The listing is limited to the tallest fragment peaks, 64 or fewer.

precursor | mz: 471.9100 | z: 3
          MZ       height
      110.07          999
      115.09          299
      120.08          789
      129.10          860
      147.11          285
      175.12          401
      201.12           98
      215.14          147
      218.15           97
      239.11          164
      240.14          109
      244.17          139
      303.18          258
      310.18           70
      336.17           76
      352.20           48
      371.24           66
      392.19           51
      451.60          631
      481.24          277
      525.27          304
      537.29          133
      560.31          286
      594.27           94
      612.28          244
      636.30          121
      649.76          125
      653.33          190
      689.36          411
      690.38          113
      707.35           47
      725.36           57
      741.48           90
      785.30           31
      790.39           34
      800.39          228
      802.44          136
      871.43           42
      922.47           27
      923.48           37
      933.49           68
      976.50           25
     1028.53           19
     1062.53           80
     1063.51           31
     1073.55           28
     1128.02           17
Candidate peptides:
#1 HTIEMIEKEQR | 99%
PTMs: none | Formula: C59H100N18O20S | Monoisotopic mass: 1412.7082 Da | Precursor error: -0.0 ppm | Share of listed intensity explained: 43% | Bonds covered: 8 of 10 | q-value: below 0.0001 | Source protein: PHD finger protein 3 (Phf3, B2RQG2) | Location: 1012-1022
Marked peaks: [(110.07, "imm H"), (175.12, "y1"), (215.14, "int TI"), (239.11, "b2"), (303.18, "y2"), (336.17, "y5-18^2+"), (352.20, "b3"), (481.24, "b4"), (560.31, "y4"), (594.27, "b5-18"), (612.28, "b5"), (689.36, "y5"), (707.35, "b6-18"), (725.36, "b6"), (802.44, "y6"), (933.49, "y7"), (1062.53, "y8")]

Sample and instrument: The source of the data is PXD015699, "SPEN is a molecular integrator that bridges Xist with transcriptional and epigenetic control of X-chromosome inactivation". The sample analysed here came from Mus musculus. Sample conditions: material: nuclear extract; extract: GFP-trap immunoprecipitate. Digested with trypsin. Spectra were recorded on Q Exactive HF-X using HCD fragmentation.